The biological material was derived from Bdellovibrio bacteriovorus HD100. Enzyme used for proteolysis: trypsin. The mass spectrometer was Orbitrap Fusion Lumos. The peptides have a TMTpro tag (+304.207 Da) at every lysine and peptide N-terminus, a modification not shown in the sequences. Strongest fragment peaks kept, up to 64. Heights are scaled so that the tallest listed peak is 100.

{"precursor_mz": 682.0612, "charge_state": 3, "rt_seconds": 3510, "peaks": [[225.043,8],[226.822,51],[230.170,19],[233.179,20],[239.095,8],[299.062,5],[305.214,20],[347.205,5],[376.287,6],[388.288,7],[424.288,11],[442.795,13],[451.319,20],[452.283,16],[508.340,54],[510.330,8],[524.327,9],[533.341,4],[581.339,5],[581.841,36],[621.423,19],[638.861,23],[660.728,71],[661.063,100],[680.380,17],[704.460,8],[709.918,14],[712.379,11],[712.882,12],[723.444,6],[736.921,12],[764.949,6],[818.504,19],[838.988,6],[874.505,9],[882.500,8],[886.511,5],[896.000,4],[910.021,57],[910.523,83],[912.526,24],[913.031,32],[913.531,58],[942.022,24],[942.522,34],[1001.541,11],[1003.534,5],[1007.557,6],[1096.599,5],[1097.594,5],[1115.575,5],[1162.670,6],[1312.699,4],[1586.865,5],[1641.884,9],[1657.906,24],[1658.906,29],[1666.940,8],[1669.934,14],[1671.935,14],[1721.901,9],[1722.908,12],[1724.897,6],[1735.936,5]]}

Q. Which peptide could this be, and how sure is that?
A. {"FKYDNM[+15.9949]IGK": 0.99}

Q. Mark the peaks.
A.
451.319 → y1
508.340 → y2
621.423 → y3
882.500 → y5
452.283 → b1
442.795 → b2++
524.327 → b3++
1162.670 → b4
581.841 → b4++
638.861 → b5++
712.379 → b6++
704.460 → y4-CH4SO
818.504 → y5-CH4SO
1096.599 → y7-CH4SO
424.288 → a1
660.728 → precursor-CH4SO+++
305.214 → tag ion
661.063 → precursor-CH4SO+++ M+1
712.882 → b6++ M+1
1097.594 → y7-CH4SO M+1

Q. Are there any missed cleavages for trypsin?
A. 1, C-terminal to K2.

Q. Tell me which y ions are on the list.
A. y1, y2, y3 and y5.

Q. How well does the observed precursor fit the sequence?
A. The error is -1.3 ppm relative to the theoretical m/z of 682.0621.